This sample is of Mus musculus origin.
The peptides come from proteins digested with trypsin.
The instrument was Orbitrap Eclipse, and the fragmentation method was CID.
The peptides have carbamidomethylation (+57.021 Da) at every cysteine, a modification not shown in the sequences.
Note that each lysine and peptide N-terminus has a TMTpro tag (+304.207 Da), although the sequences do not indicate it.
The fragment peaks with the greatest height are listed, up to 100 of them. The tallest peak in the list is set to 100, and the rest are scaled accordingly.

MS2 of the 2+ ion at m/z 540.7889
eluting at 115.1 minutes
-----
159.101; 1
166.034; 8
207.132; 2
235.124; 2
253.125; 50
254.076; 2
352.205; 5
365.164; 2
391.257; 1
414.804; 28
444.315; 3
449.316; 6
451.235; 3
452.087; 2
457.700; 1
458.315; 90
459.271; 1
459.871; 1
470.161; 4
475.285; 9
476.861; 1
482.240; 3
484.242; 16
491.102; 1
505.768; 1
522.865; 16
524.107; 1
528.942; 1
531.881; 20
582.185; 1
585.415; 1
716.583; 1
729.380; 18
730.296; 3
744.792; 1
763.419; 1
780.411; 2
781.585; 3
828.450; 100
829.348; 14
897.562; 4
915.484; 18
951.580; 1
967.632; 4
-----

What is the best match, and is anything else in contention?
GYGFVSF
Reliability: highly likely, 95%
Other candidates: -

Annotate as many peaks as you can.
b5: 828.45
y2: 253.13
b4: 729.38
b6: 915.48

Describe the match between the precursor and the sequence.
theoretical_mz=540.7879; error=+1.9 ppm.

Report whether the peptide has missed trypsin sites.
None were missed.

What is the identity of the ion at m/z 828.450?
The ion b5 accounts for m/z 828.450: the first 5 residues (GYGFV), charge 1+.

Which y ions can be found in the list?
y2.